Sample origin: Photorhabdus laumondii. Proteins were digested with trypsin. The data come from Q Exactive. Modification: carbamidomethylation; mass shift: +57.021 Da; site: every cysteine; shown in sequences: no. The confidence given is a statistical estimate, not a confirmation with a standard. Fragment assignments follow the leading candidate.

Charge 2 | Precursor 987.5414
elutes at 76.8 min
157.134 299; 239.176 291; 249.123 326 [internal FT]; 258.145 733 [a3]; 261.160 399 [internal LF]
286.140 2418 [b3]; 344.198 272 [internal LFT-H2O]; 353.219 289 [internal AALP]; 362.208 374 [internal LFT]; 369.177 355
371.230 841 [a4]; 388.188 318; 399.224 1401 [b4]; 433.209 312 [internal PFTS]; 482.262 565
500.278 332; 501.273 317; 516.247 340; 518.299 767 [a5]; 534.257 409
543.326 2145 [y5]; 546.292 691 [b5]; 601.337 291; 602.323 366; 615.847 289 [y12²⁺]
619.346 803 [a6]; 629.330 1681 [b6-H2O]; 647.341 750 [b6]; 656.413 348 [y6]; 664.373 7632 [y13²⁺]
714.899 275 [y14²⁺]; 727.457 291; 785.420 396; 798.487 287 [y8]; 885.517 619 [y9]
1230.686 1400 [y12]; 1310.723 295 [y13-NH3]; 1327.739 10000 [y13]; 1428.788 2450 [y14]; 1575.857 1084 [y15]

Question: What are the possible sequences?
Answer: {"DGILFTPPFTSAALPGITR": "very strong, 99%"}

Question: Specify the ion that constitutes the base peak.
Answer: Identity of m/z 1327.739: y13 - the last 13 residues (PPFTSAALPGITR), charge 1+.

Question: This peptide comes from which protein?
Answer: Branched-chain-amino-acid aminotransferase (ilvE, A0A6L9JM50), residues 204 to 222.

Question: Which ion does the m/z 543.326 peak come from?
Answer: m/z 543.326 is assigned as y5, that is, the last 5 residues (PGITR), charge 1+.